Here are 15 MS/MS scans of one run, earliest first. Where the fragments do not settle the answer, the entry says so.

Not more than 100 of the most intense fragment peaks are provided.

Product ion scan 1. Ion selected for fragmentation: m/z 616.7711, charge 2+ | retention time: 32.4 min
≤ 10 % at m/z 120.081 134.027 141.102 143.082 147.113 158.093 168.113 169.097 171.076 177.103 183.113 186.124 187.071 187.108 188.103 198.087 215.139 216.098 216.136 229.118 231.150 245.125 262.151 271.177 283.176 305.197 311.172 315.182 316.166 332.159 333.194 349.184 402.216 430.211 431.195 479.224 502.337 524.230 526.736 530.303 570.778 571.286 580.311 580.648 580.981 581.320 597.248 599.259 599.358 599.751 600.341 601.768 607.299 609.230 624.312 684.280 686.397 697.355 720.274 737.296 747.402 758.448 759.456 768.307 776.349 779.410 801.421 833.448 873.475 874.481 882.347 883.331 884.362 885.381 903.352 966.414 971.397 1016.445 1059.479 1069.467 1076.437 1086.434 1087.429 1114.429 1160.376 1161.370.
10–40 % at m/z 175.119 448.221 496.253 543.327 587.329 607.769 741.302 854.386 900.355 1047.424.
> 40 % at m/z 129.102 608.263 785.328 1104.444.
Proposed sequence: KGFDC[+58.0055]QFSSR, probability 0.90
What each peak is:
1104.444: y9
608.263: precursor-NH3++
785.328: y6
900.355: y7
1047.424: y8
175.119: y1
448.221: b4
607.769: precursor-H2O++
496.253: y4
349.184: y3
624.312: y5
186.124: b2
169.097: b2-NH3
333.194: b3
120.081: immonium F
431.195: b4-NH3
884.362: b7
315.182: b3-H2O
262.151: y2
1087.429: y9-NH3
158.093: y1-NH3
737.296: b6
1086.434: y9-H2O
245.125: y2-NH3
971.397: b8
316.166: b3-NH3
168.113: b2-H2O
430.211: b4-H2O
332.159: y3-NH3
609.230: b5
720.274: b6-NH3
883.331: y7-NH3
768.307: y6-NH3
305.197: a3
479.224: y4-NH3
882.347: y7-H2O

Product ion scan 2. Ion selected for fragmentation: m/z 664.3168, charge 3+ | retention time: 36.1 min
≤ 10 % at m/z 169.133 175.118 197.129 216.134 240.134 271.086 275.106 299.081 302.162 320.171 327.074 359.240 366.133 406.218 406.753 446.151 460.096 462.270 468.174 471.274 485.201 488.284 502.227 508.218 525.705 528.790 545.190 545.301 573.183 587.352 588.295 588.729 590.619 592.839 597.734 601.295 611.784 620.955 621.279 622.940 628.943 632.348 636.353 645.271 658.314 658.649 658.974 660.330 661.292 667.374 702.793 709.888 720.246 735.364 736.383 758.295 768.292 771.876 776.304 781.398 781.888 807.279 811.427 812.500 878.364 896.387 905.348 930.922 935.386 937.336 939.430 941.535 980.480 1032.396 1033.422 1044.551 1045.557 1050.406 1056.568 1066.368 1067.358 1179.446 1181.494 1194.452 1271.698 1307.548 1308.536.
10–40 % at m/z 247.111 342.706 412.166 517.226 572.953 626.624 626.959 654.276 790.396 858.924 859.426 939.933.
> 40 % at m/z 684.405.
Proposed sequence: IC[+58.0055]HC[+58.0055]FSKDEKPVEAIR, probability 0.90
What each peak is:
684.405: y6
572.953: y14+++
342.706: y6++
790.396: y13++
859.426: y14++ isotope
654.276: b10++
858.924: y14++
626.959: y15+++ isotope
626.624: y15+++
247.111: a2
939.933: y15++ isotope
412.166: b3
299.081: internal C[+58.0055]H
709.888: y12++
1179.446: b9
1050.406: b8
939.430: y15++
587.352: y5
488.284: y4
175.118: y1
1032.396: b8-H2O
812.500: y7
359.240: y3
941.535: y8
1056.568: y9
1307.548: b10
636.353: y11++
471.274: y8++
462.270: y8-H2O++
406.753: y7++
658.649: precursor-NH3+++
275.106: b2
573.183: b4
169.133: internal PV-CO
1308.536: b10 isotope
720.246: b5
935.386: b7
781.888: y13-NH3++
781.398: y13-H2O++
271.086: internal C[+58.0055]H-CO
528.790: y9++
460.096: internal C[+58.0055]HC[+58.0055]
525.705: b8++
592.839: y10++
658.974: precursor-NH3+++ isotope
702.793: b11++
645.271: b10-H2O++
216.134: internal SK
807.279: b6
658.314: precursor-H2O+++
1271.698: y11
930.922: y15-NH3++
545.190: a4
446.151: internal HC[+58.0055]F
197.129: internal PV
667.374: y6-NH3

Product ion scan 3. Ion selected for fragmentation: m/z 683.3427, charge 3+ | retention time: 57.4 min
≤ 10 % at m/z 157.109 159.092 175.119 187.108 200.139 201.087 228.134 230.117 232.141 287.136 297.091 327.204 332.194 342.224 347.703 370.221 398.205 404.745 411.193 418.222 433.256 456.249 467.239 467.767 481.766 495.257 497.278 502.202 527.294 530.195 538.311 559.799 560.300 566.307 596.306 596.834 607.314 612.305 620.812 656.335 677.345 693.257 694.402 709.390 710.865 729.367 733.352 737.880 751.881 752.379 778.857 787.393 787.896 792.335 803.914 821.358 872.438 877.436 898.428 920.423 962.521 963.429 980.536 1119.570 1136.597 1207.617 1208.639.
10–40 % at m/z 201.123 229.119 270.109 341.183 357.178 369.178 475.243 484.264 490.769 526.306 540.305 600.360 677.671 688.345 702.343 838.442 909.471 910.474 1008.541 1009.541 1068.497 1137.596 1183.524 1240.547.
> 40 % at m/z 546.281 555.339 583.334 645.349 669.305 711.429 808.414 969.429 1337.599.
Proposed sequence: RNVNVKPGDVC[+58.0055]YVAGWGR, probability 0.90
What each peak is:
711.429: b6
583.334: b5
969.429: y8
1337.599: y12
546.281: y5
669.305: y12++
555.339: a5
808.414: y7
645.349: y6
1068.497: y9
270.109: internal PGD
475.243: y4
490.769: b9++
1240.547: y11
484.264: b4
369.178: internal PGDV
677.671: precursor-NH3+++
1183.524: y10
702.343: b12++
540.305: b10++
404.745: b7++
694.402: b6-NH3
752.379: b13++ isotope
620.812: b11++
175.119: y1
980.536: b9
733.352: y13++
232.141: y2
751.881: b13++
530.195: internal PGDVC[+58.0055]
398.205: internal KPGD
433.256: b8++
370.221: b3
566.307: b5-NH3
693.257: internal PGDVC[+58.0055]Y
677.345: precursor-H2O+++
418.222: y3
228.134: internal VAG
481.766: b9-H2O++
159.092: immonium W
962.521: b9-H2O
342.224: a3
787.896: b14++ isotope
157.109: y1-H2O
467.239: b4-NH3
787.393: b14++
347.703: b6-NH3++

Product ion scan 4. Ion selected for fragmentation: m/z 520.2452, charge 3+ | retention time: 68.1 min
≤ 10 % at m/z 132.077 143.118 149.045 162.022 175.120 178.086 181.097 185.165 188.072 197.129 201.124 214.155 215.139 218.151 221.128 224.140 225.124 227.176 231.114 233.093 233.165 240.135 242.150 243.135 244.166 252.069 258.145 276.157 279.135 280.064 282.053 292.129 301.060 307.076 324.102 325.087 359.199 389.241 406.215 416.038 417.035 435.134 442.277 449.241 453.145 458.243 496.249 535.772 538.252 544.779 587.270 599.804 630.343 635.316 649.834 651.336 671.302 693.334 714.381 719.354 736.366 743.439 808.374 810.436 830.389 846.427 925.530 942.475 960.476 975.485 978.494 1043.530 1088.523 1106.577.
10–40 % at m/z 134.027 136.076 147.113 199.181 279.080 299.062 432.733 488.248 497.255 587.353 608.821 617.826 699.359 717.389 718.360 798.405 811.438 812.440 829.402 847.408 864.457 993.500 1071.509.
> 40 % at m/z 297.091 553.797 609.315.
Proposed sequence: C[+58.0055]YQLEFGRDLEK, probability 0.90
What each peak is:
297.091: a2
609.315: y10-NH3++
553.797: y9++
136.076: immonium Y
147.113: y1
608.821: y10-H2O++
617.826: y10++
864.457: y7
497.255: y8++
993.500: y8
432.733: y7++
134.027: a1
699.359: y11++
488.248: y8-H2O++
717.389: y6
214.155: internal QL-CO
215.139: internal LE-CO
325.087: b2
307.076: b2-H2O
1106.577: y9
292.129: internal YQ
258.145: y2-H2O
389.241: y3
453.145: b3
435.134: b3-H2O
243.135: internal LE
276.157: y2
975.485: y8-H2O
242.150: internal QL
359.199: y6++
225.124: internal LE-H2O

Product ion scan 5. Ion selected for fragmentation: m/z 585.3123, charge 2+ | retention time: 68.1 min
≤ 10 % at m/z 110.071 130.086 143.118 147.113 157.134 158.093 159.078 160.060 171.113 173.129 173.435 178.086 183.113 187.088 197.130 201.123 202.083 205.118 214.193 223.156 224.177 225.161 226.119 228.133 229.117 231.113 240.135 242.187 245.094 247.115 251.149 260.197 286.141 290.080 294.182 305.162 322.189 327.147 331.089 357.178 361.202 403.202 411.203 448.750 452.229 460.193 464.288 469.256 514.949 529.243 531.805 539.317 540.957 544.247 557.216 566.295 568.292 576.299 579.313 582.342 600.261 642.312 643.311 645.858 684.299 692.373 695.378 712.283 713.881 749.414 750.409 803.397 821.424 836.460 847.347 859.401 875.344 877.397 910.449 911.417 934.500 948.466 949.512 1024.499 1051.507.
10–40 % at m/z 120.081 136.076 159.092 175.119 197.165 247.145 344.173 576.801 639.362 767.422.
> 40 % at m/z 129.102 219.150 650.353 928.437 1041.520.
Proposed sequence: KLC[+58.0055]QGLFFR, probability 0.90
What each peak is:
928.437: y7
1041.520: y8
175.119: y1
120.081: immonium F
639.362: y5
576.801: precursor-NH3++
767.422: y6
158.093: y1-NH3
469.256: y3
242.187: b2
224.177: b2-H2O
143.118: internal GL-CO
305.162: y2-NH3
911.417: y7-NH3
225.161: b2-NH3
171.113: internal GL
582.342: y4
322.189: y2
1024.499: y8-NH3
214.193: a2
403.202: b3
290.080: internal C[+58.0055]Q
460.193: internal LC[+58.0055]QG
452.229: y3-NH3

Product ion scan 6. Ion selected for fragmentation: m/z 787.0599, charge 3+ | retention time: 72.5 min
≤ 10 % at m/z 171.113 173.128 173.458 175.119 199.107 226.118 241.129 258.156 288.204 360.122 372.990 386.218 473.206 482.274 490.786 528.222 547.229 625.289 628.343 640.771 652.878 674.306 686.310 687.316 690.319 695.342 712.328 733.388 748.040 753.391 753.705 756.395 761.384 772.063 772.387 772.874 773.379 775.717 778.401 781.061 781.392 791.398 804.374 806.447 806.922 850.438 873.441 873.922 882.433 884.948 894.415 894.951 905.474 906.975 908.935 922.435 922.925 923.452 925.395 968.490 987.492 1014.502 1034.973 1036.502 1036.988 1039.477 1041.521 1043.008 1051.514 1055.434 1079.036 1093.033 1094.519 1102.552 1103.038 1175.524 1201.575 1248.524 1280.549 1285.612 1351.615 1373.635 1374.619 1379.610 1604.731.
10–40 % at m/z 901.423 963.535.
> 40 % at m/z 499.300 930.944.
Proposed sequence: TRQC[+58.0055]LSFC[+58.0055]PAGVPIRDPNIR, probability 0.90
What each peak is:
930.944: b16++
499.300: y4
963.535: y8-NH3
781.392: precursor-NH3+++
175.119: y1
482.274: y4-NH3
1051.514: y18++
1055.434: b8
1280.549: b11
850.438: y15++
1379.610: b12
1093.033: b19++
1036.988: b18++ isotope
906.975: y16++
987.492: y17++
781.061: precursor-H2O+++
922.435: b16-NH3++
652.878: y12++
1036.502: b18++
1043.008: y18-NH3++
241.129: b2-NH3
894.415: b7
258.156: b2
806.922: y14++
873.441: b15++
1351.615: a12
490.786: y8++
753.391: y6-NH3
733.388: y13++
226.118: internal PAG
547.229: b4
690.319: b12++
640.771: b11++
288.204: y2
528.222: b8++
922.925: b16-NH3++ isotope
386.218: b3

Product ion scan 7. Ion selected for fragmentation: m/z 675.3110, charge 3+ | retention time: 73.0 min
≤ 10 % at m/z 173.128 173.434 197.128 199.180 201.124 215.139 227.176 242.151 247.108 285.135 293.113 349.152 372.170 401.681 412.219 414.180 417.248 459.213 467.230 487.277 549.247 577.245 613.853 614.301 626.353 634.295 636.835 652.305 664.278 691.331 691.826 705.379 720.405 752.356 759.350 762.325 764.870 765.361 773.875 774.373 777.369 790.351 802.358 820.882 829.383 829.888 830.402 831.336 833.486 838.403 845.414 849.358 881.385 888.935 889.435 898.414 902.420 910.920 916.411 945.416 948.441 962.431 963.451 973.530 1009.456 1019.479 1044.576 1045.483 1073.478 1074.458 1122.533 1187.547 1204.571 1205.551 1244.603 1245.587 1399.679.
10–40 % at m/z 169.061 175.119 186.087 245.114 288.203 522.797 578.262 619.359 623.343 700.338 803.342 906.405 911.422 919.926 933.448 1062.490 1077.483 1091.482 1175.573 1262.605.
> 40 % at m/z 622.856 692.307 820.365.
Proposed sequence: GQYEFHSLEIQNC[+58.0055]ELR, probability 0.90
What each peak is:
692.307: y5
820.365: y6
186.087: b2
919.926: y14++
1091.482: b9
169.061: b2-NH3
1262.605: y10
933.448: y7
803.342: y6-NH3
1062.490: y8
578.262: y4
288.203: y2
175.119: y1
700.338: y11++
1175.573: y9
911.422: y14-NH3++
774.373: y12++ isotope
831.336: b7-H2O
802.358: y6-H2O
401.681: y6-H2O++
201.124: internal SL
1074.458: b9-NH3
173.128: internal SL-CO
773.875: y12++
1204.571: b10
849.358: b7
285.135: internal FH
1245.587: y10-NH3
838.403: y13++
962.431: b8
910.920: y14-H2O++
577.245: internal YEFH
1045.483: y8-NH3
417.248: y3
467.230: y7++
293.113: internal YE
762.325: b6
691.826: y11-NH3++
830.402: y13-NH3++ isotope
691.331: y11-H2O++
765.361: y12-NH3++
242.151: internal IQ
1073.478: b9-H2O
945.416: b8-NH3
764.870: y12-H2O++
1187.547: b10-NH3
963.451: b8 isotope
829.888: y13-NH3++
372.170: internal FHS
916.411: y7-NH3
349.152: b3
1399.679: y11
1244.603: y10-H2O
829.383: y13-H2O++
414.180: internal EFH

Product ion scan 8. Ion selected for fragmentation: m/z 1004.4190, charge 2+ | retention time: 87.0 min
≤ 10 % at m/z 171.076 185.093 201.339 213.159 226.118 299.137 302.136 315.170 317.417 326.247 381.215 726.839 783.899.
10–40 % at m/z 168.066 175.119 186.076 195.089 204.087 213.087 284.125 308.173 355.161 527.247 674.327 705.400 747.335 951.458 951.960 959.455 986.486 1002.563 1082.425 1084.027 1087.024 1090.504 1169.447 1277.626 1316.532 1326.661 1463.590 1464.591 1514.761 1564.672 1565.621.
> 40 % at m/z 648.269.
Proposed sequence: ETAAATFFSSSC[+58.0055]VPC[+58.0055]ADGK, probability 0.90
What each peak is:
648.269: y6
1316.532: y12
1169.447: y11
1464.591: y13 isotope
1564.672: y14
1463.590: y13
284.125: b3-H2O
1082.425: y10
527.247: b6-H2O
355.161: b4-H2O
213.087: b2-H2O
747.335: y7
674.327: b7-H2O
302.136: b3
315.170: internal TAAA

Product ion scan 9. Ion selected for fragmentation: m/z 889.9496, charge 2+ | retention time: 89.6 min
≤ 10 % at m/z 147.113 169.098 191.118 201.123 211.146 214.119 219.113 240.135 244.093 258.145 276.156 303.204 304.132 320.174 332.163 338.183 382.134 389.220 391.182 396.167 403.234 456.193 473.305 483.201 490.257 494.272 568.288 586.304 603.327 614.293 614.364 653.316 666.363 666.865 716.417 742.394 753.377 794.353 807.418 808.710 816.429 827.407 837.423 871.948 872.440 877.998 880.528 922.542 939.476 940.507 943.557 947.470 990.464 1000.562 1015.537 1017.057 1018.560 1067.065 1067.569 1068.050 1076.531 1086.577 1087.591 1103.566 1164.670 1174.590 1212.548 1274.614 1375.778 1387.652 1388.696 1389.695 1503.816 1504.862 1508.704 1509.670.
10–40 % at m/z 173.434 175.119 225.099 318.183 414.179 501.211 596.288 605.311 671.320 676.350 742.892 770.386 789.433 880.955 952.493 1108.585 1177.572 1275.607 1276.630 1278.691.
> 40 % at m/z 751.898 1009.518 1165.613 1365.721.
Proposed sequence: FEHSLGVGYLAGC[+58.0055]LVR, probability 0.90
What each peak is:
1165.613: y11
1009.518: y9
1365.721: y13
751.898: y14++
1278.691: y12
414.179: b3
770.386: b7
880.955: precursor-H2O++
501.211: b4
1108.585: y10
676.350: y6
671.320: b6
596.288: b5-H2O
742.892: y14-H2O++
789.433: y7
952.493: y8
605.311: y5
175.119: y1
225.099: internal HS
483.201: b4-H2O
1103.566: b10
614.293: b5
827.407: b8
1174.590: b11
742.394: a7
214.119: internal GVG
258.145: internal SLG
990.464: b9
586.304: a5
816.429: y15++
807.418: y15-H2O++
396.167: b3-H2O
201.123: internal SL
653.316: b6-H2O
338.183: internal HSL
240.135: internal SLG-H2O
320.174: internal HSL-H2O
Probable second peptide in the scan: GADFLVTEVENGGSLGSK, 2+, precursor 890.44. Ions: y1 147.113, b3 244.093, y11 1076.531, y12 1177.572, y13 1276.630

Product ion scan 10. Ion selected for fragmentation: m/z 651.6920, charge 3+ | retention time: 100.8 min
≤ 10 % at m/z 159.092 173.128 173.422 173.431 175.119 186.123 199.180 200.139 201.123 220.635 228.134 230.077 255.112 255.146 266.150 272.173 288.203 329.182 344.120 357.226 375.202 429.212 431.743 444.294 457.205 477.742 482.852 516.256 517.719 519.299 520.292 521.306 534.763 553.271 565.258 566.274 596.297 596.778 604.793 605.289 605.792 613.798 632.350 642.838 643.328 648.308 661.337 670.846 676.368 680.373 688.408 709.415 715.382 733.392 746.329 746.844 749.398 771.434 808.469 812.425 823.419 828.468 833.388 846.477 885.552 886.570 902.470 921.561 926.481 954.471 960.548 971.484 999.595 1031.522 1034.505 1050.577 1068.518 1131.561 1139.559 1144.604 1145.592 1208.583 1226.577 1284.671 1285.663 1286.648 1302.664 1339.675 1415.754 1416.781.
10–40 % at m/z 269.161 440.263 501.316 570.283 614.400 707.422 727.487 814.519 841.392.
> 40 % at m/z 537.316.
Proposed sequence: RLSPPEC[+58.0055]LNASLLGGVLR, probability 0.90
What each peak is:
501.316: y5
614.400: y6
814.519: y8
841.392: b7
570.283: b10++
727.487: y7
680.373: b6
954.471: b8
1208.583: b11-H2O
999.595: y10
885.552: y9
175.119: y1
1068.518: b9
534.763: b9++
444.294: y4
357.226: b3
477.742: b8++
228.134: internal LGG
661.337: b12-H2O++
605.792: b11-NH3++ isotope
886.570: y9 isotope
605.289: b11-NH3++
604.793: b11-H2O++
1226.577: b11
926.481: a8
1339.675: b12
613.798: b11++
288.203: y2
1139.559: b10

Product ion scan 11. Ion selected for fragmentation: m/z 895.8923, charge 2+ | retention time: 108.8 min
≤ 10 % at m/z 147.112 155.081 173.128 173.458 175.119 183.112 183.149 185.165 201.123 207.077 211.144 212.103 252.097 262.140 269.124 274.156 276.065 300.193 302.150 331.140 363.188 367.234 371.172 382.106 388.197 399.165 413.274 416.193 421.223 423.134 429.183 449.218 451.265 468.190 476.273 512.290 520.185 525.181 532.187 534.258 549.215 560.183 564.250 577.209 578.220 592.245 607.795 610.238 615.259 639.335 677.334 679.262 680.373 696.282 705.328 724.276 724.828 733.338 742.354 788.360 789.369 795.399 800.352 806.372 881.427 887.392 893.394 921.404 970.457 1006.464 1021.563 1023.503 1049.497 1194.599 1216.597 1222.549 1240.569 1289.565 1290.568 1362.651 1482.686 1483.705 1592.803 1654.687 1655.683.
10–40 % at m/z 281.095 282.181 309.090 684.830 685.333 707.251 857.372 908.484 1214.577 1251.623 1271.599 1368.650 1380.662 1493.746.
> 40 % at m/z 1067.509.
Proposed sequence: FC[+58.0055]NPGFPIGC[+58.0055]YITDK, probability 0.90
What each peak is:
1067.509: y9
1368.650: y12
857.372: y7
309.090: b2
281.095: a2
685.333: y12++ isotope
1214.577: y10
684.830: y12++
707.251: b6-NH3
1271.599: y11
363.188: y3
724.276: b6
302.150: internal PGF
705.328: internal PIGC[+58.0055]YI
423.134: b3
560.183: b5-NH3
155.081: internal PG
269.124: internal NPG
212.103: internal NP
577.209: b5
276.065: internal C[+58.0055]N
970.457: y8
639.335: y5
1049.497: y9-H2O
534.258: y9++
476.273: y4
416.193: internal NPGF
696.282: a6
592.245: internal PIGC[+58.0055]Y
607.795: y10++
262.140: y2
147.112: y1
800.352: y6
183.149: internal PI-CO
1483.705: y13 isotope
429.183: internal PIGC[+58.0055]
1482.686: y13
512.290: internal PGFPI
578.220: b5 isotope
211.144: internal PI
520.185: b4
733.338: y13-NH3++
549.215: a5
382.106: internal GC[+58.0055]Y

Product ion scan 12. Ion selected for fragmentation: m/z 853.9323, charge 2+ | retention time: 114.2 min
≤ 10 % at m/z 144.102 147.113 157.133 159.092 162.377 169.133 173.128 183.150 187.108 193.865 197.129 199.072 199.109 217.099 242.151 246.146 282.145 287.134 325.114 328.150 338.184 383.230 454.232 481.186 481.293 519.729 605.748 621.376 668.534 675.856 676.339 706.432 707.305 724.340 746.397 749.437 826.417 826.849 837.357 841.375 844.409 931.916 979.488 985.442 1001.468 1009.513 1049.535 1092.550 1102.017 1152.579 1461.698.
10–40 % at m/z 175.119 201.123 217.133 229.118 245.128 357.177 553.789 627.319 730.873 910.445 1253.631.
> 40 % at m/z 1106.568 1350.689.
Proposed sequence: DLQPFPVC[+58.0055]QALVYR, probability 0.45; alternatively DLQPFPVC[+58.0055]QAIVYR, probability 0.45
The sequence fits with Ile and with Leu.
What each peak is, taking the likeliest candidate:
1350.689: y11
1106.568: y9
201.123: a2
553.789: y9++
229.118: b2
910.445: y7
217.133: internal PF-CO
245.128: internal PF
175.119: y1
1253.631: y10
357.177: b3
627.319: y10++
1009.513: y8
169.133: internal PV-CO
675.856: y11++
338.184: y2
454.232: b4
1461.698: y12-NH3
749.437: y6
197.129: internal PV
621.376: y5
242.151: internal LQ

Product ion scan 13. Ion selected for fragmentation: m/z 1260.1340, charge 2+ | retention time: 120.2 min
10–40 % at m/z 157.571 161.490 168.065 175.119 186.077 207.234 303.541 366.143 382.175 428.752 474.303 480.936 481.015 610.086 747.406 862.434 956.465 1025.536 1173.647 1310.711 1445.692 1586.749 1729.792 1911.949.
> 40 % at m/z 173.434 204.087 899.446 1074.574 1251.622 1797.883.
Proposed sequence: FSFLLNPQC[+58.0055]THVIVDSADVLSR, probability 0.90
What each peak is:
1797.883: y16
899.446: y16++
1251.622: precursor-NH3++
1074.574: y10
1173.647: y11
956.465: y17++
1445.692: b12
175.119: y1
747.406: y7
1911.949: y17
862.434: y8
1310.711: y12
474.303: y4
382.175: b3

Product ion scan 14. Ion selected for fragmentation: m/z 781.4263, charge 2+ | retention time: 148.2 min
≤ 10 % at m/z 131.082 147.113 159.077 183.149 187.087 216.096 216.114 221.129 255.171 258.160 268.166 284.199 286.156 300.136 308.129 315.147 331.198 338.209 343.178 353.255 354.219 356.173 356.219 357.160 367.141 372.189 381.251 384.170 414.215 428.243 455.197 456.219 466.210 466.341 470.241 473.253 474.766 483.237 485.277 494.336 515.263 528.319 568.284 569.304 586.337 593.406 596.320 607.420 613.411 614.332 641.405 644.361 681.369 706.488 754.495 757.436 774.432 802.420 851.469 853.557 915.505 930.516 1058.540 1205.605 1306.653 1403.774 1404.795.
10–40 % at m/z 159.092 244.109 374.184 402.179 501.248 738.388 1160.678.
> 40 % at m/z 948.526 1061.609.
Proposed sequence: SAGWVIPIGLLFC[+58.0055]K, probability 0.90
What each peak is:
948.526: y8
1061.609: y9
1160.678: y10
374.184: a4
402.179: b4
159.092: immonium W
501.248: b5
244.109: internal GW
738.388: y6
483.237: b5-H2O
473.253: a5
343.178: internal GWV
568.284: y4
641.405: internal PIGLLF
384.170: b4-H2O
455.197: y3
216.114: internal GW-CO
494.336: internal PIGLL
381.251: internal IPIG
614.332: b6
586.337: a6
159.077: b2
216.096: b3
286.156: internal WV
308.129: y2
851.469: y7
596.320: b6-H2O
258.160: internal WV-CO
474.766: y8++
131.082: a2
681.369: y5
414.215: internal AGWV
268.166: internal PIG
315.147: internal AGW
1403.774: y12
284.199: internal IGL
147.113: y1
1404.795: y12 isotope

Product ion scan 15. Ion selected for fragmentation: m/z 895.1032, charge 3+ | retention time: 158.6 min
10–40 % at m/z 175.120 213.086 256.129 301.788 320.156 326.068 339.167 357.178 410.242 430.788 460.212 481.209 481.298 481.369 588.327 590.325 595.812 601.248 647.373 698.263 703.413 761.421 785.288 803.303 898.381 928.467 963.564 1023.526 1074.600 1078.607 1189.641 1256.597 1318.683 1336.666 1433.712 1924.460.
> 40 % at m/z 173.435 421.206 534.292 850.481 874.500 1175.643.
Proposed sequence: GAPLLAC[+58.0055]GSPFGAFC[+58.0055]PDIFLNTLSR, probability 0.90
What each peak is:
1175.643: y10
850.481: y7
703.413: y6
588.327: y10++
963.564: y8
1336.666: y11
590.325: y5
1078.607: y9
928.467: y16++
175.120: y1

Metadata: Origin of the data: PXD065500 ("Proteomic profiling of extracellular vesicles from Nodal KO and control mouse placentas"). The sample was sourced from Mus musculus. EVs from digested placenta isolated by size exclusion chromatography; proteins stacked in SDS-PAGE gel band, reduced, alkylated, trypsin digested; nanoLC EASY-Spray C18, 3 h gradient, Orbitrap Fusion, HCD. Experimental condition: material: placental extracellular vesicles; time: embryonic day 10.5; extract: size exclusion chromatography EVs, gel band. Proteolytic enzyme: trypsin. Spectra were acquired on Orbitrap Fusion.